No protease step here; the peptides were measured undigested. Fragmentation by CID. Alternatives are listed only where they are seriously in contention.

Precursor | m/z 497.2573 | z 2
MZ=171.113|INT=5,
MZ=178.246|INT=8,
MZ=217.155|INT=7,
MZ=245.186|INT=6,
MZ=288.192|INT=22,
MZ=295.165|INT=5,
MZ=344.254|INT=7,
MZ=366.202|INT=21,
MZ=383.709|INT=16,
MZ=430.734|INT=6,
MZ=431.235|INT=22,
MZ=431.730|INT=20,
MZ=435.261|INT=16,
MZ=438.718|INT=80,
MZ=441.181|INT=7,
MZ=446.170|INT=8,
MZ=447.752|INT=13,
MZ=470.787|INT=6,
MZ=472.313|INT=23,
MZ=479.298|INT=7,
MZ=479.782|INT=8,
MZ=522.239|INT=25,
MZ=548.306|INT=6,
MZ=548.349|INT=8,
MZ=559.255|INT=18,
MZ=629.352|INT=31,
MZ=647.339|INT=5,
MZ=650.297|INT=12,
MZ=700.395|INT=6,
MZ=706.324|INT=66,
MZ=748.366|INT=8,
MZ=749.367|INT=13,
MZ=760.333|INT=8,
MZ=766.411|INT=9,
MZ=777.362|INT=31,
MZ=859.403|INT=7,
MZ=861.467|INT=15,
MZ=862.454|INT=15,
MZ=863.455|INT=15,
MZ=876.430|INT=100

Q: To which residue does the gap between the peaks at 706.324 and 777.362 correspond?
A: A residue mass of 71.037, that of alanine (A), matches the observed gap of 71.038.

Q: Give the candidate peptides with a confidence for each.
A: NMAELFAVV (99%)

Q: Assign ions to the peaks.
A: internal AV = 171.113, y2 = 217.155, y3 = 288.192, y4 = 435.261, b4 = 446.170, y5 = 548.349, b5 = 559.255, b6 = 706.324, a7 = 749.367, b7-NH3 = 760.333, b7 = 777.362, b8-NH3 = 859.403, b8 = 876.430

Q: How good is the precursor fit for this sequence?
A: The calculated m/z comes out at 497.2573, for an error of -0.1 ppm.

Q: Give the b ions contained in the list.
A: b4, b5, b6, b7 and b8.

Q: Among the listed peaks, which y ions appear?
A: y2, y3, y4 and y5.